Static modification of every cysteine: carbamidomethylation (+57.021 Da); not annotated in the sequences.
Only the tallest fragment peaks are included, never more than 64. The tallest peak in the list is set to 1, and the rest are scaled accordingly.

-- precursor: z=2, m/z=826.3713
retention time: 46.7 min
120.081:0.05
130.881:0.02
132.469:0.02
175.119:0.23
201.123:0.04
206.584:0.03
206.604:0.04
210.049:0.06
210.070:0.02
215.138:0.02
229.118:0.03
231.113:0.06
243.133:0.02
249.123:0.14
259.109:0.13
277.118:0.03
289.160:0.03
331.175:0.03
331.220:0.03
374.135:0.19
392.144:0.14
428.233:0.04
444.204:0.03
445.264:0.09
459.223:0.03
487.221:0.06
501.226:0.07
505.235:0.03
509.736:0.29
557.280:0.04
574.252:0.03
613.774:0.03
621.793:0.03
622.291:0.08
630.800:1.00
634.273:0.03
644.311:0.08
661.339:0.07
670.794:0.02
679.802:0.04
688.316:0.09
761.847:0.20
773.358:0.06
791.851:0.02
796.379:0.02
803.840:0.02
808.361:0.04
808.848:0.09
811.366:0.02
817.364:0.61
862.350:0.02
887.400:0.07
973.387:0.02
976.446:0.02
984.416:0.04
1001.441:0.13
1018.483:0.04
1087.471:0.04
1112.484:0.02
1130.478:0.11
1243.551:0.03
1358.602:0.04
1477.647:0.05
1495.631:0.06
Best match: EFDLENNESENRR - near certain, 99%
Chemical formula: C66H102N22O28; Calculated monoisotopic mass: 1650.7234 Da; Backbone bonds with an ion: 10 of 12; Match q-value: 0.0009; Neutral mass: 1650.728 Da; Residues the ladder does not order: S9-E10
Ions assigned: 630.800 = y(10)²⁺, 817.364 = precursor-H2O²⁺, 509.736 = y(8)²⁺, 175.119 = y(1), 761.847 = y(12)²⁺, 374.135 = b(3)-H2O, 249.123 = a(2), 392.144 = b(3), 259.109 = b(2)-H2O, 1001.441 = y(8)-NH3, 1130.478 = y(9)-NH3, 688.316 = y(11)²⁺, 445.264 = y(3), 644.311 = y(5)-NH3, 622.291 = y(10)-NH3²⁺, 501.226 = y(8)-NH3²⁺, 661.339 = y(5), 887.400 = y(7)-NH3, 773.358 = y(6)-NH3, 487.221 = b(4)-H2O, 120.081 = imm. F, 428.233 = y(3)-NH3, 1358.602 = y(11)-NH3, 1018.483 = y(8), 201.123 = internal DL-CO, 557.280 = y(4)-NH3, 679.802 = y(11)-NH3²⁺, 574.252 = y(9)²⁺, 621.793 = y(10)-H2O²⁺, 505.235 = b(4), 444.204 = y(7)-NH3²⁺, 1243.551 = y(10)-NH3, 277.118 = b(2), 634.273 = b(5), 229.118 = internal DL, 331.220 = y(2), 862.350 = b(7), 243.133 = internal LE, 973.387 = b(8)-H2O, 215.138 = internal LE-CO

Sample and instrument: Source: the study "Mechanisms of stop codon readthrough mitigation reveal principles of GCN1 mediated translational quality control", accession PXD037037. The study's record names Caenorhabditis elegans and Homo sapiens. Proteins were cut into peptides with trypsin. Acquisition details: instrument Q Exactive HF, fragmentation HCD.